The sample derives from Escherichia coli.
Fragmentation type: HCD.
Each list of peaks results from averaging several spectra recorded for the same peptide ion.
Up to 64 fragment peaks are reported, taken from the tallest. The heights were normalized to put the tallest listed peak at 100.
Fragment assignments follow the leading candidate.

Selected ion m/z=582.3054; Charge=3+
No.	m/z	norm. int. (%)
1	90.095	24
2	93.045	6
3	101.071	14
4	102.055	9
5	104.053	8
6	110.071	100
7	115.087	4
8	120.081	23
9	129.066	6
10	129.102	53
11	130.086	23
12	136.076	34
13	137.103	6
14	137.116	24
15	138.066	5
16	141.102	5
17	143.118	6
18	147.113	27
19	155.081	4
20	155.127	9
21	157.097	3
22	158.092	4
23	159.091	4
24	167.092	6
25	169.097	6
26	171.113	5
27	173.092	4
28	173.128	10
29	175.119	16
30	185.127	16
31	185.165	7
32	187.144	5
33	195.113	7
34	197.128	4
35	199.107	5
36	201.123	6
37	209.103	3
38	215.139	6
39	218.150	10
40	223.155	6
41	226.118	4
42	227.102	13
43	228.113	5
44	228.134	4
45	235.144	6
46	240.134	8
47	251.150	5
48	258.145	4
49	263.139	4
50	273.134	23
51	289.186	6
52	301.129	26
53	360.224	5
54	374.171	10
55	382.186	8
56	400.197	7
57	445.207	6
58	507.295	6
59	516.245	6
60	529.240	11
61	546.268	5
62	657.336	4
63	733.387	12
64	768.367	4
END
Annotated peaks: 147.113 -> y1 +K | 218.150 -> y2 +A | 289.186 -> y3 +A | 360.224 -> y4 +A | 507.295 -> y5 +F | 733.387 -> y7 +PE | 301.129 -> b2 +HY | 400.197 -> b3 +V | 529.240 -> b4 +E | 657.336 -> b5 +K | 129.102 -> y1-H2O | 130.086 -> y1-NH3 | 201.123 -> y2-NH3 | 382.186 -> b3-H2O | 273.134 -> a2 | 199.107 -> int. PE-CO | 226.118 -> int. QP | 227.102 -> int. PE | 228.134 -> int. VQ | 235.144 -> int. YV-CO | 240.134 -> int. EK-H2O | 258.145 -> int. EK | 263.139 -> int. YV | 374.171 -> int. PEF | 445.207 -> int. PEFA | 516.245 -> int. PEFAA | 101.071 -> imm(Q) | 102.055 -> imm(E) | 110.071 -> imm(H) | 120.081 -> imm(F) | 136.076 -> imm(Y)
Best match: HYVEKVQQPEFAAAK (confidence 0.99)
Molecular formula: C80H121N21O23
Calculated mass: 1743.8944 Da
Intensity explained: 67%
Backbone bonds with an ion: 10 of 14
Protein match: Isocitrate lyase (aceA, P0A9G6)
Residues: 377-391
Stretches of unproven order: H1-Y2, V6-Q8, P9-E10